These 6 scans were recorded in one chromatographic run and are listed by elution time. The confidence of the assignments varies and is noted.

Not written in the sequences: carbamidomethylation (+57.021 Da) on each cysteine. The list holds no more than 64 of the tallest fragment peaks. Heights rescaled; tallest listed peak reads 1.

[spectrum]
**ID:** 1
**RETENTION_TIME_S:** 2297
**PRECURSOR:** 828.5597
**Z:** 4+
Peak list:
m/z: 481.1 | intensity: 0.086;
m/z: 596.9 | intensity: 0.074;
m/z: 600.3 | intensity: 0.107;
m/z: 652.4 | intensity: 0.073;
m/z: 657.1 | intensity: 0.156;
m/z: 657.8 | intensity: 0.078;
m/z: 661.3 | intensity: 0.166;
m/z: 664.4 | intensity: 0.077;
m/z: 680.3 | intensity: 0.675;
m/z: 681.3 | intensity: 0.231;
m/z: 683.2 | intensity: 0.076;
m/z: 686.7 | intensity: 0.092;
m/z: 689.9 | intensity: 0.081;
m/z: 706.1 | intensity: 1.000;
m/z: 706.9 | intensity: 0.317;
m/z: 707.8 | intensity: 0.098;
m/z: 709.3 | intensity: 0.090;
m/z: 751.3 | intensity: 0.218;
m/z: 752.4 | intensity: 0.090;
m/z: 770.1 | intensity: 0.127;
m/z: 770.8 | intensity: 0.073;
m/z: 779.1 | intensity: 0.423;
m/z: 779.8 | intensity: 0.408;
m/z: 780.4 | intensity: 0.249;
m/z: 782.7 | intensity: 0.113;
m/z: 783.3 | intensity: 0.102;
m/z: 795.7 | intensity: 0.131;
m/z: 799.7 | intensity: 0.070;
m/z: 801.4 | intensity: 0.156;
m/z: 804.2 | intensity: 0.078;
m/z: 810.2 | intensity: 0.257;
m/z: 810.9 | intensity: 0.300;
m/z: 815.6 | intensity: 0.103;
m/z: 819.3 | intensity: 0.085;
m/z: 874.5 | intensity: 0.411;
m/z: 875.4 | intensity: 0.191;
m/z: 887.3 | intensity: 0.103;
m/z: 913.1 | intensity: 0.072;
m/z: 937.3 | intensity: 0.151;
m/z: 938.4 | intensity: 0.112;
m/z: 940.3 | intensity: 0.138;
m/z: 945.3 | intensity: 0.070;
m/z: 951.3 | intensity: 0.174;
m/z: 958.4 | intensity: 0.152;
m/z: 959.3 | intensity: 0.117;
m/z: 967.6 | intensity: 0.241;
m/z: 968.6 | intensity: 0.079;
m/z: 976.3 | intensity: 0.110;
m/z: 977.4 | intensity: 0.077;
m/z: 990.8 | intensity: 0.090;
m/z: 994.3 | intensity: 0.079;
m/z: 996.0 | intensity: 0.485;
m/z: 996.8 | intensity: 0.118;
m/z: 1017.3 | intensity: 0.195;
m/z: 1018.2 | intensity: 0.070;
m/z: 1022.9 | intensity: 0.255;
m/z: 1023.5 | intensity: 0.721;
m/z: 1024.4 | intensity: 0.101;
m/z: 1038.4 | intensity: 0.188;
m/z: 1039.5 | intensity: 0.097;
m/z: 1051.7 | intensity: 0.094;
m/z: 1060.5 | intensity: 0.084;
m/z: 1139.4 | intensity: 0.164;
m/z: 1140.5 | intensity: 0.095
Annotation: 874.5 [y14++]; 967.6 [y16++ +GE]; 996.0 [y17++ +G]; 664.4 [y17+++]; 1060.5 [y18++ +E]; 951.3 [y24+++]; 994.3 [y25+++ +E]; 596.9 [b10++]; 661.3 [b11++ +E]; 689.9 [b12++ +G]; 940.3 [b17++]; 1023.5 [y26+++ or b27-H3PO4+++]
Candidate sequences: {"DESEDTKEEEEGGEGEEEDTKES[Phospho]EEEEK": "90%", "DESEDTKEEEEGGEGEEEDT[Phospho]KESEEEEK": "10%"}
These differ only in where the modification sits.

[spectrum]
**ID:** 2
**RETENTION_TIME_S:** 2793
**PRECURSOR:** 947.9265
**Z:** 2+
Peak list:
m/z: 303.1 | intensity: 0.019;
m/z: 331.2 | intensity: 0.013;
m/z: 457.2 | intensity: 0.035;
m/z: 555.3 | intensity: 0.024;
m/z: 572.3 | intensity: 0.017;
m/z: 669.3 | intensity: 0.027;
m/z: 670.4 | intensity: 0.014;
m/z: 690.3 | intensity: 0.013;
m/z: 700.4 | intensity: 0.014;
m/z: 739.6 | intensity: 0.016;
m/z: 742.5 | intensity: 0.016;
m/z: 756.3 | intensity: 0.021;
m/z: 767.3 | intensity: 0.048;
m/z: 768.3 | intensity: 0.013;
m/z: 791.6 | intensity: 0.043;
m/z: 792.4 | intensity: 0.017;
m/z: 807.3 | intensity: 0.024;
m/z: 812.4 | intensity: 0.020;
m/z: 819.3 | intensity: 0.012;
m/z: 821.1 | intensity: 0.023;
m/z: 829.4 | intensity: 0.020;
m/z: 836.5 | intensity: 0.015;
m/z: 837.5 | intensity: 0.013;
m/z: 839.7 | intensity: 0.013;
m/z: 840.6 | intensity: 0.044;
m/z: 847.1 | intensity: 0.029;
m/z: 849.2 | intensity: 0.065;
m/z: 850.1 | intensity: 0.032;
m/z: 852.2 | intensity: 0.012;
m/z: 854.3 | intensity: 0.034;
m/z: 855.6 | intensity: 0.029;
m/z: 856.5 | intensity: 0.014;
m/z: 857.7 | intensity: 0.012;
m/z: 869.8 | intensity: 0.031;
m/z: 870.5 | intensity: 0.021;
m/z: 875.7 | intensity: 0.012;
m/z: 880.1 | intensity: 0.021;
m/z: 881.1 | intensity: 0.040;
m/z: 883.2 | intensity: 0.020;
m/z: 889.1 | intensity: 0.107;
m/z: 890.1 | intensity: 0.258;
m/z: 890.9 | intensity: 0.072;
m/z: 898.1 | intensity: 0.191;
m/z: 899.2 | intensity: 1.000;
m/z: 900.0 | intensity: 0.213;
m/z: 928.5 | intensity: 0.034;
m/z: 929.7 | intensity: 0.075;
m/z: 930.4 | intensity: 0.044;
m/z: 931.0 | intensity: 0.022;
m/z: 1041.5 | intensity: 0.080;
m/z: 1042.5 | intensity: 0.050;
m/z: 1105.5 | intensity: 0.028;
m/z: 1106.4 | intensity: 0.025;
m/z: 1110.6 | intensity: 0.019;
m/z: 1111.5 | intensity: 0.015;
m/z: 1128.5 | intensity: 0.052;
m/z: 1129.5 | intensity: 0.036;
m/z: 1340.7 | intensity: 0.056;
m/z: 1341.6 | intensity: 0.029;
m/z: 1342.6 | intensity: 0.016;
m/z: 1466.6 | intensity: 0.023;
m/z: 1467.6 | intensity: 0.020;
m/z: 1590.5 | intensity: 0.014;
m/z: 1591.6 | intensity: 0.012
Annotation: 331.2 [y3 +PSK]; 555.3 [y5 +GS[Phospho]]; 767.3 [y7 +PD]; 854.3 [y8 +S]; 791.6 [y14++]; 700.4 [b6]; 829.4 [b7 +E]; 928.5 [b8 +V]; 1041.5 [b9 +L]; 1128.5 [b10 +S]; 1340.7 [b12 +PD]; 457.2 [y5-H3PO4]; 572.3 [y6-H3PO4]; 669.3 [y7-H3PO4]; 756.3 [y8-H3PO4]; 855.6 [y16-H3PO4++]; 1466.6 [b14-H3PO4]; 899.2 [p-H3PO4++]; 670.4 [y7-H3PO4 13C]; 768.3 [y7 13C]; 1042.5 [b9 13C]; 1129.5 [b10 13C]; 1341.6 [b12 13C]; 1467.6 [b14-H3PO4 13C]
Candidate sequences: {"SPERTEEVLSPDGS[Phospho]PSK": "95%"}

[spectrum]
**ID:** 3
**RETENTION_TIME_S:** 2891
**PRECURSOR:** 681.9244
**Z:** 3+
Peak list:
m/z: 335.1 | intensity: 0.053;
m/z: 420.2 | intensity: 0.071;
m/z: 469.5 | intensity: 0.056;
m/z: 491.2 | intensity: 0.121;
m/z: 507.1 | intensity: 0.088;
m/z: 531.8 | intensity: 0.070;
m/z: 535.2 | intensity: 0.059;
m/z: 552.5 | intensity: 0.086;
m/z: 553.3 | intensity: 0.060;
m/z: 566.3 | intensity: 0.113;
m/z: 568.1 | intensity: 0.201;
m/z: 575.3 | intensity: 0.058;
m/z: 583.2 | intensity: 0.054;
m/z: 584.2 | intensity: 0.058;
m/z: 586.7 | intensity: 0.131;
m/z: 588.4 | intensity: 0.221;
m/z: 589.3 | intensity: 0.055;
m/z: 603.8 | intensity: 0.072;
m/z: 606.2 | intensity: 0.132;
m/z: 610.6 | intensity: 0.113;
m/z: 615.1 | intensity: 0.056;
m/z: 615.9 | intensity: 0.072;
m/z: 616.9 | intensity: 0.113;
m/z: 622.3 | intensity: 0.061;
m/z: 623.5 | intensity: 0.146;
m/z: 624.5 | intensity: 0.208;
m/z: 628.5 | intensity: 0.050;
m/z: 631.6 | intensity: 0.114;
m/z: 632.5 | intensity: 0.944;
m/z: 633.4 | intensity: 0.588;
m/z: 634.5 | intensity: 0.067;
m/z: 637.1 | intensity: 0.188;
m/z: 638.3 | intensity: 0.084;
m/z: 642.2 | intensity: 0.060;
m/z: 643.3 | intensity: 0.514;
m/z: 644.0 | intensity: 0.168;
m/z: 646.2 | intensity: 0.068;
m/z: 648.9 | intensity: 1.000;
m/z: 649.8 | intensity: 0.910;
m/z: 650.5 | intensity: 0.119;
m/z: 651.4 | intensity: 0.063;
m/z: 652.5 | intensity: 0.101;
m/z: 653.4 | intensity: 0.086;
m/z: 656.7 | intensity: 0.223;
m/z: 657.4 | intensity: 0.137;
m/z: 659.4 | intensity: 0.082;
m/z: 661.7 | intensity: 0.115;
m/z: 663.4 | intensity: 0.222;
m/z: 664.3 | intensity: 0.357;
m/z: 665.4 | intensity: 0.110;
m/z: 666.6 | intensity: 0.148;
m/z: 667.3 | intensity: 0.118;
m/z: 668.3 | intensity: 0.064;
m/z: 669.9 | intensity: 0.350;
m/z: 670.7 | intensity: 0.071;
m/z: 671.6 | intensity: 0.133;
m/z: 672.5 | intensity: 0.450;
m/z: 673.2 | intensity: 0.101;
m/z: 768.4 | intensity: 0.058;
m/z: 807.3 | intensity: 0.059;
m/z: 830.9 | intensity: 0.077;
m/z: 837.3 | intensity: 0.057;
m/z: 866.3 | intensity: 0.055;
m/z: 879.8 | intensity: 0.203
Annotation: 420.2 [y4]; 491.2 [y5 +A]; 606.2 [y6 +D]; 837.3 [y8 +CA]; 646.2 [y11++ +S[Phospho]WT]; 588.4 [y6-H2O]; 807.3 [b15-H3PO4++]; 648.9 [p-H3PO4+++]
Candidate sequences: {"AKS[Phospho]PSSDS[Phospho]WTCADASTGR": "20%", "AKS[Phospho]PSSDSWT[Phospho]CADASTGR": "20%", "AKSPSSDS[Phospho]WT[Phospho]CADASTGR": "15%", "AKSPS[Phospho]SDS[Phospho]WTCADASTGR": "5%"}
These differ only in where the modification sits.

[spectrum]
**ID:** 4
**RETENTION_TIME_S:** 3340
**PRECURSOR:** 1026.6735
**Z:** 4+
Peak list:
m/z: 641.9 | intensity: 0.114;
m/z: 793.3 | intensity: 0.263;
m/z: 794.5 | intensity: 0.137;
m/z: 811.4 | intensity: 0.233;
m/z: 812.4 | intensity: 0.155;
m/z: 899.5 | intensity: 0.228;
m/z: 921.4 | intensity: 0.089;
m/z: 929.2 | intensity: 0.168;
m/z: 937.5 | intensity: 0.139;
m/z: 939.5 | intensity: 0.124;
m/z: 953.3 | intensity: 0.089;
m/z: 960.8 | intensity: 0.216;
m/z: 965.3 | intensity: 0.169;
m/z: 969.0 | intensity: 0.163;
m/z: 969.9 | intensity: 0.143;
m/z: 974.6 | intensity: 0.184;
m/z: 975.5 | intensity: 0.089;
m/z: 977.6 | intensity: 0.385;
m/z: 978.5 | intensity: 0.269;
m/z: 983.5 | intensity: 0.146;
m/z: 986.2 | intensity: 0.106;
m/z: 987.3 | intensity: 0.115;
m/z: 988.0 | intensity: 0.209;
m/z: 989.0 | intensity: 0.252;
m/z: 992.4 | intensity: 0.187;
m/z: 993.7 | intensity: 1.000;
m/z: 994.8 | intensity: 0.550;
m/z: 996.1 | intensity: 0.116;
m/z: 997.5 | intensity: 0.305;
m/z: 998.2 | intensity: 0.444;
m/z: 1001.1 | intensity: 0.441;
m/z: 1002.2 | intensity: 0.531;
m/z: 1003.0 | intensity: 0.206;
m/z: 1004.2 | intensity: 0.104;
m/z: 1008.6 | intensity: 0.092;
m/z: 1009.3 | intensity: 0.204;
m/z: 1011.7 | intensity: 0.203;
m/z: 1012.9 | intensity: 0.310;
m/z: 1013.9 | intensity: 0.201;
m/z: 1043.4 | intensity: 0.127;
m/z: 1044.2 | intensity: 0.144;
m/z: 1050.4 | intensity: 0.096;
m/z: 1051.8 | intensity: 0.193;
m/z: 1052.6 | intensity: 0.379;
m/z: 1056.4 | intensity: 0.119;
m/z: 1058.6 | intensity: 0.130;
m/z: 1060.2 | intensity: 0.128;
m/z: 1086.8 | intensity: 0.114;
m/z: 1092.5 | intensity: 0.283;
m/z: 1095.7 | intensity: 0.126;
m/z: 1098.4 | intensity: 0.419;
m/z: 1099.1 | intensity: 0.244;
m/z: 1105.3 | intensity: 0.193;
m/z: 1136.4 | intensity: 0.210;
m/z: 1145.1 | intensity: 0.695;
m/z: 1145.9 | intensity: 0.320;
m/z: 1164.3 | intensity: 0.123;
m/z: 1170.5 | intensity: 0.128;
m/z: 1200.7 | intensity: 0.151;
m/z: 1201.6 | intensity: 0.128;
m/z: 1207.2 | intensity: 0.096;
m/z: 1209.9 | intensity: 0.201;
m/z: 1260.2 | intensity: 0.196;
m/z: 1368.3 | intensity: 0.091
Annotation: 1145.1 [y22++]; 1260.2 [y24++ +TE]; 1368.3 [y26++ +SE]; 811.4 [b7]; 939.5 [b8 +Q]; 1058.6 [b20++]; 921.4 [b8-H2O]; 1002.2 [p-H3PO4++++]; 812.4 [b7 13C]
Candidate sequences: {"FTGYQTIQQQSSSETEGEGGNTADAS[Phospho]SEEEGDRVEDGK": "40%", "FTGYQTIQQQSSSETEGEGGNTADASS[Phospho]EEEGDRVEDGK": "40%", "FTGYQTIQQQSSSETEGEGGNT[Phospho]ADASSEEEGDRVEDGK": "5%"}
These differ only in where the modification sits.

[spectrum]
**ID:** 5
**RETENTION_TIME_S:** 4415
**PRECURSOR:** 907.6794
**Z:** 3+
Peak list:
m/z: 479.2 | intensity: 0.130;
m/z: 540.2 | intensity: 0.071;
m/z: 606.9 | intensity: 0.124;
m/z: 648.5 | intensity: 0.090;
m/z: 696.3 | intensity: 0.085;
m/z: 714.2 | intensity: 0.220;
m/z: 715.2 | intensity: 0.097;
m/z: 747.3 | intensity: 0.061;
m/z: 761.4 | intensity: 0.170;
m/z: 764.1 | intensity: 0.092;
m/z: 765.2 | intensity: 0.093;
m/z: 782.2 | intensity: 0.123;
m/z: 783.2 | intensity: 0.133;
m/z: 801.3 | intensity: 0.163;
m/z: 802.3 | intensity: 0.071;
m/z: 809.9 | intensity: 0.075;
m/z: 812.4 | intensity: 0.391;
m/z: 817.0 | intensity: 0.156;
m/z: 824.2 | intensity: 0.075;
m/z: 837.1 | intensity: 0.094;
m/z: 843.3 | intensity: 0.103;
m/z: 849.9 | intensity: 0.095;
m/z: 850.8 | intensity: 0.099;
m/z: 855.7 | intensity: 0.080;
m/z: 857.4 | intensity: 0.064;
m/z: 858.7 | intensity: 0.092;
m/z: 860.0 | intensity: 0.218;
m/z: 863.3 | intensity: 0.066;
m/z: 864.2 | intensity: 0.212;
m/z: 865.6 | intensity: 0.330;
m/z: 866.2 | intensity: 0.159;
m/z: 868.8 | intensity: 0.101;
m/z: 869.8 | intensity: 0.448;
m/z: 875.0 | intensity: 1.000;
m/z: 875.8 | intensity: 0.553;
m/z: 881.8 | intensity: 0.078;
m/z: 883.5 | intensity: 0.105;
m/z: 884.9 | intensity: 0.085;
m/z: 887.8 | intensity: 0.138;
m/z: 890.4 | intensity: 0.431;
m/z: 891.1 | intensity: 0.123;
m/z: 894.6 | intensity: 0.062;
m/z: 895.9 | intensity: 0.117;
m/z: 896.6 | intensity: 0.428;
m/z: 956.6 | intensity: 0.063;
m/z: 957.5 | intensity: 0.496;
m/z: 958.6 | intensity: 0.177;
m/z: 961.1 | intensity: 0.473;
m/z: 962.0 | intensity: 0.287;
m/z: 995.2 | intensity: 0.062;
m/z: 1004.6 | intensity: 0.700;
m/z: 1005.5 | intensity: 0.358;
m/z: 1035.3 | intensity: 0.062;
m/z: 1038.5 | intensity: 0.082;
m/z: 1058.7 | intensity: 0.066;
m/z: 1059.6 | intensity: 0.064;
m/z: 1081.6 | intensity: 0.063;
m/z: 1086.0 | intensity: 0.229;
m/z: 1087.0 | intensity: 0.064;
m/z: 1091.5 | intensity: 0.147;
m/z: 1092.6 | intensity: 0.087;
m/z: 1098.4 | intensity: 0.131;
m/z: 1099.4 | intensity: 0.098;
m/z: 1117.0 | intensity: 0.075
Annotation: 540.2 [y4]; 782.2 [y6 +EI]; 606.9 [y10++]; 812.4 [y13++ +ES[Phospho]D]; 961.1 [y16++ +PSI]; 1004.6 [y17++ +S]; 1086.0 [y18++ +Y]; 714.2 [b6]; 801.3 [b7 +S]; 1098.4 [b10 +PSI]; 896.6 [b16++]; 1091.5 [b19++ +FEI]; 765.2 [y6-NH3]; 863.3 [y15-H3PO4++]; 696.3 [b6-H2O]; 783.2 [b7-H2O]; 875.0 [p-H3PO4+++]; 715.2 [b6 13C]; 802.3 [b7 13C]; 1099.4 [b10 13C]
Candidate sequences: {"SSCSEYSPSIES[Phospho]DPEGFEIS[Phospho]PEK": "85%"}

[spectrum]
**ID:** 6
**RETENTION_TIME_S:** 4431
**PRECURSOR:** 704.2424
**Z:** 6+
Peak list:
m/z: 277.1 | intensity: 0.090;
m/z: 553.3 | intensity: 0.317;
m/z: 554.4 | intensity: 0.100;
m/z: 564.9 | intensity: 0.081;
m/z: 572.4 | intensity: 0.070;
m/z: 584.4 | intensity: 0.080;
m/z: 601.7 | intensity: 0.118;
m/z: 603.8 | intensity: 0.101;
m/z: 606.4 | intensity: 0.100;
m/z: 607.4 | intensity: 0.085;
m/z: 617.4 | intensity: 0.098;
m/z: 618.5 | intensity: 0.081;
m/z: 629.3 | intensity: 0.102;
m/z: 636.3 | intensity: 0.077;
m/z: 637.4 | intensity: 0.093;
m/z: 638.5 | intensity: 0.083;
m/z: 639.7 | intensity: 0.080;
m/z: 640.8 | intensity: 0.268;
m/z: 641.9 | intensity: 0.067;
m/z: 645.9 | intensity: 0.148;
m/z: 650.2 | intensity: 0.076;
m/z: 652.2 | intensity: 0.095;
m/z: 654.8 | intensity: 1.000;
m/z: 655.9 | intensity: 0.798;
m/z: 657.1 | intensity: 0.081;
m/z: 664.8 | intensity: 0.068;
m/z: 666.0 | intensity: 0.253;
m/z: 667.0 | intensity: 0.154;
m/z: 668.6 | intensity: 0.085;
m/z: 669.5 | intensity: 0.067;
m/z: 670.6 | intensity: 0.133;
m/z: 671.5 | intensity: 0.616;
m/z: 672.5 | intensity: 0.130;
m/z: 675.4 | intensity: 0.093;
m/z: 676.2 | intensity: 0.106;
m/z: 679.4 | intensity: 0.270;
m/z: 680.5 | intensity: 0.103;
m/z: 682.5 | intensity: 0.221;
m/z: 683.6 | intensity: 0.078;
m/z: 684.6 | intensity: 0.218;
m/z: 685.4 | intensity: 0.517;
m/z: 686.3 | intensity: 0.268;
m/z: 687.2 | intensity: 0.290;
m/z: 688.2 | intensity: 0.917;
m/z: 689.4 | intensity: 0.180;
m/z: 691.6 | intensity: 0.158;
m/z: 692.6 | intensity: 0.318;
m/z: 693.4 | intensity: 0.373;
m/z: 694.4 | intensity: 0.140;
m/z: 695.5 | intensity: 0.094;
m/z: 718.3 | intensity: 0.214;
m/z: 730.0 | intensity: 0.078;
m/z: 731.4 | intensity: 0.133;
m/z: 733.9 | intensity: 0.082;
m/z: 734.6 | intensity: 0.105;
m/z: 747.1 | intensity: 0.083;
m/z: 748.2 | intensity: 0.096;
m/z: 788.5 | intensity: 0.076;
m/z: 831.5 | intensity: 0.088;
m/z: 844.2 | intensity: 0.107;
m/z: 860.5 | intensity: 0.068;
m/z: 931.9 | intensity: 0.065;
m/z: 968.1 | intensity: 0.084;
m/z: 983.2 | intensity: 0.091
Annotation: 553.3 [y5]; 682.5 [y6 +E]; 788.5 [y13++]; 968.1 [y16++ +DED]; 572.4 [b9++]; 652.2 [b11-H3PO4++]; 688.2 [p-H3PO4^6]; 554.4 [y5 13C]; 683.6 [y6 13C]
Candidate sequences: {"KEDS[Phospho]DEDEDEEDEDDS[Phospho]DEDEDDEEEDEFEPPIVK": "90%"}

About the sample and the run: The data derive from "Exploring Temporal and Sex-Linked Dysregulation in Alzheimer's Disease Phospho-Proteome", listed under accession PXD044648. The sample derives from Mus musculus. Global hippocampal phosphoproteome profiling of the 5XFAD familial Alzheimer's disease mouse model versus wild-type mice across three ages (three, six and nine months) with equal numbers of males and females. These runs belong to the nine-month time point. Sample details: material: hippocampus; time: 9 months of age; extract: TiO2-enriched phosphopeptides. The sample was digested using trypsin. Tandem mass spectra were obtained on LTQ Orbitrap Elite by means of CID fragmentation. Fragment masses are of low resolution, good to about 0.5 m/z.